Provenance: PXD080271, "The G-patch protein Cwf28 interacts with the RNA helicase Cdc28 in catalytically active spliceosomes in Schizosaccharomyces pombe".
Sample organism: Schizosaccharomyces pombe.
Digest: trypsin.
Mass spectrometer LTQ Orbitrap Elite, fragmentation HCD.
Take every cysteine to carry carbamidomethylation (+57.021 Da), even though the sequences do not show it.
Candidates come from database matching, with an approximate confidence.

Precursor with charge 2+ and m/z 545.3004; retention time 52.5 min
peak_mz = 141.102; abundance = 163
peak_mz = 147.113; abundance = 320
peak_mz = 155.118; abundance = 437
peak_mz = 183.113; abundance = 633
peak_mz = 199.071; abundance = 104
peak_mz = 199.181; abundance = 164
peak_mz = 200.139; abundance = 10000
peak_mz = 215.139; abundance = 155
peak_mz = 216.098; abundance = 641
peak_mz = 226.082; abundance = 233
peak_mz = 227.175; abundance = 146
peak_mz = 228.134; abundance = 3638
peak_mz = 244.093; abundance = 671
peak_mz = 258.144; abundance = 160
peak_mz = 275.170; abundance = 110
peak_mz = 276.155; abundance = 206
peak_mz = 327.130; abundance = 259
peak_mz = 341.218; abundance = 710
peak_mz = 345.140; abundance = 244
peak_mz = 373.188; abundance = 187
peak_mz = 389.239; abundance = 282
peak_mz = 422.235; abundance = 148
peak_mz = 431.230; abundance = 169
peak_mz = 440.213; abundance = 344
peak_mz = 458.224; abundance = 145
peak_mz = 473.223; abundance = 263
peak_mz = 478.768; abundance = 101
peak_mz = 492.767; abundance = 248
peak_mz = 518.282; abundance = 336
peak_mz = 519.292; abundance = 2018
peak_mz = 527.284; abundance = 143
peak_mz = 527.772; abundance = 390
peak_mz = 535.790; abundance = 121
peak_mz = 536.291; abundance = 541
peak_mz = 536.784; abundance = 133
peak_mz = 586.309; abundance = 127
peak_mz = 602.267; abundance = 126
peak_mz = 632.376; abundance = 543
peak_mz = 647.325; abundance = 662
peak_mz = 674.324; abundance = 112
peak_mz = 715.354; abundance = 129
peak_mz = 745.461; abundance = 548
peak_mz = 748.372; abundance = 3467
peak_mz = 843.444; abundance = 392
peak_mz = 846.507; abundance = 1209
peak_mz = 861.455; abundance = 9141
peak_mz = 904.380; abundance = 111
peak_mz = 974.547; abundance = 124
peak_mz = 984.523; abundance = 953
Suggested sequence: NETLIPFQK (prob. 99%)
Modified residues: none; Chemical formula: C50H80N12O15; Theoretical neutral mass: 1088.5866 Da; Error: -0.3 ppm; Backbone bonds with an ion: 7 of 8; Organism: Schizosaccharomyces pombe
Ions assigned: [(147.113, "y1"), (216.098, "a2"), (226.082, "b2-H2O"), (244.093, "b2"), (258.144, "y2-NH3"), (275.170, "y2"), (327.130, "b3-H2O"), (345.140, "b3"), (422.235, "y3"), (440.213, "b4-H2O"), (458.224, "b4"), (519.292, "y4"), (536.291, "prec-H2O++"), (536.784, "prec-NH3++"), (632.376, "y5"), (745.461, "y6"), (846.507, "y7")]
Likely co-fragmented peptide: NILTEELEK, charge 2, m/z 544.79; its peaks: b2 228.134, y2 276.155, b3 341.218, y3 389.239, y4 518.282, y5 647.325, y6 748.372, y7 861.455